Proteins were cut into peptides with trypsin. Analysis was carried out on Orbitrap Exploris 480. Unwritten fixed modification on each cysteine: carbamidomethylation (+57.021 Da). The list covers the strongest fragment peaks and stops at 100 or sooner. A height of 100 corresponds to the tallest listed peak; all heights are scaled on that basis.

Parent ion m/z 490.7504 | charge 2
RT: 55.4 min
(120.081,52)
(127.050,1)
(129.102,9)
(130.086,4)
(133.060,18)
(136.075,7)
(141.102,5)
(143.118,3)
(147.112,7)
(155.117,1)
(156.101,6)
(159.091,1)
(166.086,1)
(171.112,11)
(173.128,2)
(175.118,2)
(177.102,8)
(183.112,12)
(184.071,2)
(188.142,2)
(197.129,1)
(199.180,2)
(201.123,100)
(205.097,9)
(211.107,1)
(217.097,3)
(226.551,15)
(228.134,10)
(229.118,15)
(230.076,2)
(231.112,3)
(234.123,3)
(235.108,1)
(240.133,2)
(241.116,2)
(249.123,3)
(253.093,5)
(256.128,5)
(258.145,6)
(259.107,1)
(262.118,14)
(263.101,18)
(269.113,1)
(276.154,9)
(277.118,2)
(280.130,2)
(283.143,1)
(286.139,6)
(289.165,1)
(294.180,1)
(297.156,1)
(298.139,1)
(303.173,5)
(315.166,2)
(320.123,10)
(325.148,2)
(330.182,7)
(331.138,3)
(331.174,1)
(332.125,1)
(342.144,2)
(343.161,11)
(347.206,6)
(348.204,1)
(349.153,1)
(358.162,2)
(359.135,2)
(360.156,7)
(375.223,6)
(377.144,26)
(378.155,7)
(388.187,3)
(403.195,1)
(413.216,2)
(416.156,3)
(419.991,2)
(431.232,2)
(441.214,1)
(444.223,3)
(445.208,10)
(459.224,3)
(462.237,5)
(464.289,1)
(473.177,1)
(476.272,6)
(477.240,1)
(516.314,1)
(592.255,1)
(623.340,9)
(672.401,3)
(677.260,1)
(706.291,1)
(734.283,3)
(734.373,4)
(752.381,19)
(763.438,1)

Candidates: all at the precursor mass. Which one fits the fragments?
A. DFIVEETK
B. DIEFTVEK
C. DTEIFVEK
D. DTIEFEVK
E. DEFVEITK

Answer: B (DIEFTVEK).

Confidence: almost certain
Peak labels: 201.123 (a2), 120.081 (imm. F), 752.381 (y6), 229.118 (b2), 623.340 (y5), 129.102 (y1-H2O), 276.154 (y2), 147.112 (y1), 476.272 (y4), 258.145 (y2-H2O), 375.223 (y3), 130.086 (y1-NH3), 734.373 (y6-H2O), 231.112 (internal FT-H2O), 249.123 (internal FT), 358.162 (b3), 277.118 (internal EF), 211.107 (b2-H2O), 259.107 (internal EF-H2O)